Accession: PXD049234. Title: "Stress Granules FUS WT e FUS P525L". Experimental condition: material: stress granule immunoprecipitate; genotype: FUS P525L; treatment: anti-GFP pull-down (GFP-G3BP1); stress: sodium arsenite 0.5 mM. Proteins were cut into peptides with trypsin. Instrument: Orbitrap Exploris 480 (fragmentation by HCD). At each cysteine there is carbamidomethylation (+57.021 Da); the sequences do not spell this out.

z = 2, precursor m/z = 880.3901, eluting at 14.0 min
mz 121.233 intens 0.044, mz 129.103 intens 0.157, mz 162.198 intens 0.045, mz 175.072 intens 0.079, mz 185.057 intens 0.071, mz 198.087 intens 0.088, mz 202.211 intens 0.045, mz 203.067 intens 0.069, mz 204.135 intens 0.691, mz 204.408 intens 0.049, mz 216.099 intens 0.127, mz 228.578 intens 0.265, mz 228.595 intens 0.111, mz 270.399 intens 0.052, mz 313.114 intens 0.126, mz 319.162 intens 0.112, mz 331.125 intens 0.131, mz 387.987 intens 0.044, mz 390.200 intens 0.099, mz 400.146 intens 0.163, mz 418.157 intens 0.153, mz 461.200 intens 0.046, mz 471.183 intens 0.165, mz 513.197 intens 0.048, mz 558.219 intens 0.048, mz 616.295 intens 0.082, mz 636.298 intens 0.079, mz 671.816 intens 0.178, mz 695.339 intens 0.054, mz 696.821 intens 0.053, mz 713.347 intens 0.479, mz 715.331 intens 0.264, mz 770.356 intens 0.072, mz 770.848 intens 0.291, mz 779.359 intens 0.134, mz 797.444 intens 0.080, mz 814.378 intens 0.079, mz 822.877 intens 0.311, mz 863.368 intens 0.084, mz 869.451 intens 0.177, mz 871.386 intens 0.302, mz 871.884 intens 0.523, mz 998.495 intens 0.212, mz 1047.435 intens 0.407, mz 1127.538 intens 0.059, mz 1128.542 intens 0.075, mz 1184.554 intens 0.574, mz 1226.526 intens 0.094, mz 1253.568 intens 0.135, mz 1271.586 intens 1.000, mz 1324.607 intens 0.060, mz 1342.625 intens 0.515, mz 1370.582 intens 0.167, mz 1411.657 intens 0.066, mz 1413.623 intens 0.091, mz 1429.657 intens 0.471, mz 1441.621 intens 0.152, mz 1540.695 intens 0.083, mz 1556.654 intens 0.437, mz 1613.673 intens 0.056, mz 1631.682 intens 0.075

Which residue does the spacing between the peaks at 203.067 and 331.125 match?
The gap amounts to 128.058; the matching residue is glutamine (Q) at residue mass 128.059.

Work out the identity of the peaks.
1271.586 is y12, 204.135 is y2, 1184.554 is y11, 871.884 is precursor-NH3++, 1342.625 is y13, 713.347 is y7, 1429.657 is y14, 1556.654 is b15, 1047.435 is b10, 822.877 is y16++, 871.386 is precursor-H2O++, 770.848 is y15-NH3++, 715.331 is y14++, 998.495 is y9, 671.816 is y13++, 869.451 is y8, 1370.582 is b13, 471.183 is b5-H2O, 400.146 is b4-H2O, 129.103 is y1-H2O, 418.157 is b4, 1441.621 is b14, 1253.568 is y12-H2O, 779.359 is y15++, 331.125 is b3, 216.099 is int SQ, 313.114 is b3-H2O, 319.162 is y3, 390.200 is y4, 1413.623 is a14, 198.087 is int SQ-H2O, 1540.695 is y15-NH3, 616.295 is y6, 175.072 is a2, 636.298 is y12++, 1128.542 is y10 iso1, 770.356 is y15-H2O++, 185.057 is b2-H2O, 203.067 is b2, 1411.657 is y14-H2O, 1324.607 is y13-H2O, 1127.538 is y10, 1613.673 is b16, 695.339 is y7-H2O, 558.219 is b6-H2O

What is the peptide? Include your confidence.
1. DSQSASGEERPPEADGK (confidence 99%)

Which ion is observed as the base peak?
m/z 1271.586 = y12; the last 12 residues (SGEERPPEADGK), charge 1+.